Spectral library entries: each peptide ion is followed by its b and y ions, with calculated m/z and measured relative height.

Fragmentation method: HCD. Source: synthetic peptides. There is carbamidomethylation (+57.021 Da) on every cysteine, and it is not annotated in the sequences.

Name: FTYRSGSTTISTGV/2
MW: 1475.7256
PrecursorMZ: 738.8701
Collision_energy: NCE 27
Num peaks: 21
118.086 6 y1
175.108 29 y2
249.123 6 b2
276.155 37 y3
363.187 33 y4
476.271 4 y5
501.238 8 b9^2
557.780 6 b10^2
568.288 7 b4
601.296 9 b11^2
655.320 5 b5
680.331 5 b13^2
712.341 4 b6
799.373 6 b7
900.421 17 b8
1001.469 38 b9
1114.553 100 b10
1201.585 43 b11
1228.617 6 y12
1302.632 8 b12
1359.654 6 b13

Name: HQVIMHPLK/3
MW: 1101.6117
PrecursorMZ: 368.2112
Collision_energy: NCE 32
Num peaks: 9
147.113 100 y1
179.128 6 y3^2
260.197 36 y2
266.125 63 b2
357.250 74 y3
365.193 58 b3
373.692 9 b6^2
478.277 65 b4
609.318 41 b5

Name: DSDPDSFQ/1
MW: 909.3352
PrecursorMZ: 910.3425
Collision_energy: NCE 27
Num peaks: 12
147.076 16 y1
203.066 2 b2
294.145 18 y2
318.093 11 b3
381.177 7 y3
415.146 14 b4
496.204 2 y4
530.173 6 b5
593.257 100 y5
617.205 32 b6
708.284 9 y6
764.273 54 b7

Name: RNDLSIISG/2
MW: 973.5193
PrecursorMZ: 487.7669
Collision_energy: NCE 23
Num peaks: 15
163.071 56 y2
271.151 1 b2
276.155 9 y3
293.651 1 b5^2
350.193 3 b6^2
386.178 2 b3
389.239 1 y4
406.735 5 b7^2
450.251 14 b8^2
476.271 1 y5
499.262 2 b4
586.294 16 b5
699.378 100 b6
812.462 65 b7
899.495 1 b8

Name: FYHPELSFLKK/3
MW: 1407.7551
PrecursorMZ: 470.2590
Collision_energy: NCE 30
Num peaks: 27
147.113 36 y1
194.650 1 y3^2
268.184 14 y4^2
273.129 20 b4^2
275.208 37 y2
311.139 8 b2
311.700 21 y5^2
337.650 20 b5^2
368.242 4 y6^2
388.292 38 y3
394.192 4 b6^2
437.708 2 b7^2
448.198 93 b3
481.289 86 y8^2
535.360 41 y4
545.251 1 b4
549.819 70 y9^2
622.392 64 y5
631.351 31 y10^2
674.293 55 b5
735.476 31 y6
787.377 21 b6
864.519 19 y7
874.409 16 b7
961.572 100 y8
1021.478 7 b8
1134.562 2 b9